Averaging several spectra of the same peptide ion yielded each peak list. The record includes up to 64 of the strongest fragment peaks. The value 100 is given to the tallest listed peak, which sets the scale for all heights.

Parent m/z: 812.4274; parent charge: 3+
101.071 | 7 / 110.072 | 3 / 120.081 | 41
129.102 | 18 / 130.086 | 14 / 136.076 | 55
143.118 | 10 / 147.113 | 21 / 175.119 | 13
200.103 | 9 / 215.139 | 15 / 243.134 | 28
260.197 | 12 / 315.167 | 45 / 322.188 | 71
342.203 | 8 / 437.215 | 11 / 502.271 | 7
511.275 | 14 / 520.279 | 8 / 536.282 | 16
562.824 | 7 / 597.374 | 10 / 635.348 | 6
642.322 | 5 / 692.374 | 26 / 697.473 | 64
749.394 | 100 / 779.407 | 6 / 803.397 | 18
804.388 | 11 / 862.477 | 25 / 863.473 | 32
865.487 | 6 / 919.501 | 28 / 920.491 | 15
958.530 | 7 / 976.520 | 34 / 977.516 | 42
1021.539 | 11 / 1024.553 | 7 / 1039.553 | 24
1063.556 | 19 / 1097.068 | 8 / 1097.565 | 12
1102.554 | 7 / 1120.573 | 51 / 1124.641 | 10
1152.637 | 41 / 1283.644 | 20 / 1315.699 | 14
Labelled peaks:
mz,ion
175.119,y1 +R
322.188,y2 +F
437.215,y3 +D
536.282,y4 +V
635.348,y5 +V
692.374,y6 +G
749.394,y7 +G
862.477,y8 +L
919.501,y9 +G
976.520,y10 +G
1063.556,y11 +S
1120.573,y12 +G
1283.644,y13 +Y
642.322,y13^2
1097.068,y22^2
243.134,b2 +IE
342.203,b3 +V
597.374,b5 +VR
865.487,b8 +GPN
1039.553,b10 +SS
520.279,b10^2
1152.637,b11 +L
1315.699,b12 +Y
1102.554,y12-H2O
1021.539,b10-H2O
511.275,b10-H2O^2
215.139,a2
1124.641,a11
315.167,SGGL internal
120.081,immonium F
136.076,immonium Y
920.491,y9 iso1
977.516,y10 iso1
1097.565,y22^2 iso1
Matches:
* IEVVRGPNSSLYGSGGLGGVVDFR (very high)
Cleavages seen: 18 of 23

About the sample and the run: Source species: Escherichia coli. Fragmentation | HCD.